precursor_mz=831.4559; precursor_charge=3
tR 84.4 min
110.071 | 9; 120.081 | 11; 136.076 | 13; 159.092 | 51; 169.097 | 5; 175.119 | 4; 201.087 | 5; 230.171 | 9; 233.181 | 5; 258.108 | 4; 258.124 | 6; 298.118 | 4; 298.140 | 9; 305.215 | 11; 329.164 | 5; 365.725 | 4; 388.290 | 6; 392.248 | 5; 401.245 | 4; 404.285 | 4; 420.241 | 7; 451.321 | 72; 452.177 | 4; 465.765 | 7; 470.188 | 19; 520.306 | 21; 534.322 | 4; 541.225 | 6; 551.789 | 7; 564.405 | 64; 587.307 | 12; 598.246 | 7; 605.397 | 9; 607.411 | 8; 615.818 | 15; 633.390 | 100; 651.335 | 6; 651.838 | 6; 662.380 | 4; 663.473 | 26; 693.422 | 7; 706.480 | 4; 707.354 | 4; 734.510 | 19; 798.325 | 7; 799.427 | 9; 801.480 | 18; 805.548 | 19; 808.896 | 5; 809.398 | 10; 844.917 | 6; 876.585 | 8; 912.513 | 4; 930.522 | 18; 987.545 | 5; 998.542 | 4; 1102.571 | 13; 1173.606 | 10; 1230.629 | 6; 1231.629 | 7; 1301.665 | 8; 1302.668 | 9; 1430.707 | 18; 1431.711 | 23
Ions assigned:
- 451.321: y1
- 564.405: y2
- 663.473: y3
- 734.510: y4
- 805.548: y5
- 876.585: y6
- 392.248: b1
- 520.306: b2
- 633.390: b3
- 801.480: b5
- 930.522: b6
- 987.545: b7
- 1102.571: b8
- 1173.606: b9
- 1230.629: b10
- 1301.665: b11
- 1430.707: b12
- 912.513: b6-H2O
- 605.397: a3
- 169.097: internal-PA
- 201.087: internal-AE
- 258.108: internal-AEG
- 258.124: internal-WA
- 298.140: internal-PAE
- 470.188: internal-PAEGD
- 541.225: internal-PAEGDA
- 159.092: immonium W
- 305.215: intact tag
- 1231.629: b10 iso1
- 1302.668: b11 iso1
- 1431.711: b12 iso1
Leading candidate: (tmtpro)-SQLPAEGDAGAEWAAAVLK(tmtpro)
Assignment confidence: probable, 90%
Molecular formula: C99[13C]14H180N24[15N]4O34
Calculated monoisotopic mass: 2491.3568 Da
Precursor error: -4.4 ppm
Bond coverage: 17 of 18
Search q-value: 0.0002
Source protein: Mediator of DNA damage checkpoint protein 1 (MDC1, Q14676)
Residues: 598-616
Organism: Homo sapiens

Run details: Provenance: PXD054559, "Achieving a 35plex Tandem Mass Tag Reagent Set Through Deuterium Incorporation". Sample organism: Homo sapiens. Conditions of this sample: material: cells. The protease used was trypsin. The fragments were produced by HCD.